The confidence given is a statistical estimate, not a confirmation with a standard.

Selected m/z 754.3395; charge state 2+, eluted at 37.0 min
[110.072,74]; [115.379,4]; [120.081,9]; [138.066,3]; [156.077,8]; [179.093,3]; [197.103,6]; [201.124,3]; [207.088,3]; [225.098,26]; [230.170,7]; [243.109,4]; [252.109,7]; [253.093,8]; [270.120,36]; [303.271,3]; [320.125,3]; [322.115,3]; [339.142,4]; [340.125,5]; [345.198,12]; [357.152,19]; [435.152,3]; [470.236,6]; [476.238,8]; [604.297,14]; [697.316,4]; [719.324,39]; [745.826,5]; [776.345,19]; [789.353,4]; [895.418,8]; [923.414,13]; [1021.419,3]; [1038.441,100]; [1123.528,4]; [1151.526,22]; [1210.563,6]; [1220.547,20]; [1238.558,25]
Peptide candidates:
1. (+229.16)-DMQDGFDISHN (0.99)
Modifications: a TMT 6/10/11-plex tag on the N-terminus
Calculated monoisotopic mass: 1506.6612 Da
Matched intensity: 94%
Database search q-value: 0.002
From protein: Leucine-rich HEV glycoprotein (Lrg1, Q91XL1)
Position in protein: 282-292
Observed mass: 1506.664 Da
Assigned peaks:
[110.072,74] [immonium H]; [115.379,4] [n/a]; [120.081,9] [immonium F]; [138.066,3] [n/a]; [156.077,8] [n/a]; [179.093,3] [n/a]; [197.103,6] [internal SH-CO]; [201.124,3] [internal IS]; [207.088,3] [internal SH-H2O]; [225.098,26] [internal SH]; [230.170,7] [tag ion]; [243.109,4] [n/a]; [252.109,7] [y2-H2O]; [253.093,8] [y2-NH3]; [270.120,36] [y2]; [303.271,3] [n/a]; [320.125,3] [internal DGF]; [322.115,3] [n/a]; [339.142,4] [y3-H2O]; [340.125,5] [y3-NH3]; [345.198,12] [b1]; [357.152,19] [y3]; [435.152,3] [internal DGFD]; [470.236,6] [y4]; [476.238,8] [b2]; [604.297,14] [b3]; [697.316,4] [n/a]; [719.324,39] [b4]; [745.826,5] [prec-NH3++]; [776.345,19] [b5]; [789.353,4] [y7]; [895.418,8] [a6]; [923.414,13] [b6]; [1021.419,3] [b7-NH3]; [1038.441,100] [b7]; [1123.528,4] [a8]; [1151.526,22] [b8]; [1210.563,6] [a9]; [1220.547,20] [b9-H2O]; [1238.558,25] [b9]

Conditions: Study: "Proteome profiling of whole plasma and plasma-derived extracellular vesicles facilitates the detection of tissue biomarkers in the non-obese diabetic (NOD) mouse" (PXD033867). Biological source: Mus musculus. Conditions of this sample: strain: NOD; fraction: HiRIEF fraction 02. The protease used was trypsin. Spectra were acquired by HCD fragmentation; the instrument was Q Exactive HF.